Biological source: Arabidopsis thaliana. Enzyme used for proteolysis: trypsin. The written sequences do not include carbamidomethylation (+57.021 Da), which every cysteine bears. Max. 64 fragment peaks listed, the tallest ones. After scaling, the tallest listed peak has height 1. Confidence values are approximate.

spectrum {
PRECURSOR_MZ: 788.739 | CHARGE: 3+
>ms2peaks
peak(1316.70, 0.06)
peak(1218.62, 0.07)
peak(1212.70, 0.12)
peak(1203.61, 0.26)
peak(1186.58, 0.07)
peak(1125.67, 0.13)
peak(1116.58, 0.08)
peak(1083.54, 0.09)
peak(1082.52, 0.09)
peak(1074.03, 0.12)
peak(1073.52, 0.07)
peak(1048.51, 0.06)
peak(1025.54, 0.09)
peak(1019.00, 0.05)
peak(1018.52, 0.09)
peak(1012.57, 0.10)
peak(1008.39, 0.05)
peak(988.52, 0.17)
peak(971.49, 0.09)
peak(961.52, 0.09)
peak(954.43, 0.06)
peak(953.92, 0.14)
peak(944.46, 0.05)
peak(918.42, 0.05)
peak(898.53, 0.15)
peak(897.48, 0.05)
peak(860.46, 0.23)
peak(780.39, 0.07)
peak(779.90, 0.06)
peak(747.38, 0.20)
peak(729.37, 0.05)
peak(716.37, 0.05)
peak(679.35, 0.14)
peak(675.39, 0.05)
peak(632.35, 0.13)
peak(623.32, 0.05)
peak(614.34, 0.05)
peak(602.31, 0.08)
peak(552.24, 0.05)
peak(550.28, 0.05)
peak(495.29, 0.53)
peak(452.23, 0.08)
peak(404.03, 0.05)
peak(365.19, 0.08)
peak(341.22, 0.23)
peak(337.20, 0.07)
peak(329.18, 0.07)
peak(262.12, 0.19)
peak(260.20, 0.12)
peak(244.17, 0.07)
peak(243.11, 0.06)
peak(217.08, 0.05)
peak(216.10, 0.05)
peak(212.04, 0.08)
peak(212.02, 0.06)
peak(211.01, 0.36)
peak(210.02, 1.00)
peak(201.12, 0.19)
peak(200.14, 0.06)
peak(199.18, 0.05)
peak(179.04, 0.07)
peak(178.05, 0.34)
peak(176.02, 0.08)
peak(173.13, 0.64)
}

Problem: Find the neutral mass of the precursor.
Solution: 2363.195 Da, where the mass equals 3 times (m/z − 1.00728).

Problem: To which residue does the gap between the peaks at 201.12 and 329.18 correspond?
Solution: Gap: 128.06 | Match: glutamine (Q) | Residue mass: 128.06

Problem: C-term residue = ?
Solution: Lysine, i.e. K.

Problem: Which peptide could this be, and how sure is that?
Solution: SIQNESKFNLSQQIDHPGPPK - almost certain

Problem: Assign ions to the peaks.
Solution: 173.13: a2 | 201.12: b2 | 216.10: internal-SQ | 217.08: internal-ES | 243.11: internal-QN | 244.17: y2 | 262.12: internal-FN | 329.18: b3 | 341.22: y3 | 365.19: y7-18^2 | 495.29: y5 | 550.28: y10-17^2 | 602.31: y11^2 | 632.35: y6 | 729.37: y7-18 | 747.38: y7 | 780.39: y14-18^2 | 860.46: y8 | 971.49: y9-17 | 988.52: y9 | 1018.52: y18^2 | 1048.51: b9 | 1074.03: y19-17^2 | 1116.58: y10 | 1186.58: y11-17 | 1203.61: y11 | 1316.70: y12

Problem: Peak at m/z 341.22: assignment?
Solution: m/z 341.22, ion y3, the last 3 residues (PPK), charge 1+.

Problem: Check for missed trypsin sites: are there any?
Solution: 1 (after K7).

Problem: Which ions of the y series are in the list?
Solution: y2, y3, y5, y6, y7, y8, y9, y10, y11, y12 and y18.

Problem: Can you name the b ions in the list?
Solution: b2, b3 and b9.